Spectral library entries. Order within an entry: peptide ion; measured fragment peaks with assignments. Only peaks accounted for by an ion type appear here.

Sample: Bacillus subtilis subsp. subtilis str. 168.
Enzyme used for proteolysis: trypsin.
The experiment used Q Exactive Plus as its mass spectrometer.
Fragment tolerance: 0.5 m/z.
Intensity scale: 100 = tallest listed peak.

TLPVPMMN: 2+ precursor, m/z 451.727
187.19|3 <a2>
197.02|5 <b2-H2O>
215.11|4 <b2>
264.14|2 <y2>
395.17|4 <y3>
411.21|74 <b4>
492.17|100 <y4>
639.39|6 <b6>
688.32|15 <y6>
770.32|14 <b7>
Assignment confidence: confident

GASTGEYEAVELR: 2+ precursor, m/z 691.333
288.21|31 <y2>
299.16|7 <b4-H2O>
356.27|5 <b5-H2O>
399.20|10 <y3-H2O>
417.38|100 <y3>
418.45|6 <y3 13C>
485.30|14 <b6-H2O>
503.30|7 <b6>
516.37|46 <y4>
574.86|10 <y10-H2O++>
583.79|22 <y10++>
587.39|65 <y5>
627.41|49 <y11++>
648.39|26 <b7-H2O>
716.44|67 <y6>
717.54|5 <y6 13C>
795.44|11 <b8>
879.49|100 <y7>
880.55|10 <y7 13C>
947.35|37 <b10-H2O>
948.38|6 <b10-H2O 13C>
965.37|43 <b10>
966.41|11 <b10 13C>
1008.54|35 <y8>
1009.64|5 <y8 13C>
1065.57|62 <y9>
1066.62|10 <y9 13C>
1076.39|5 <b11-H2O>
1094.50|22 <b11>
1189.52|6 <b12-H2O>
1207.47|17 <b12>
1208.55|5 <b12 13C>
1253.59|5 <y11>
Assignment confidence: confident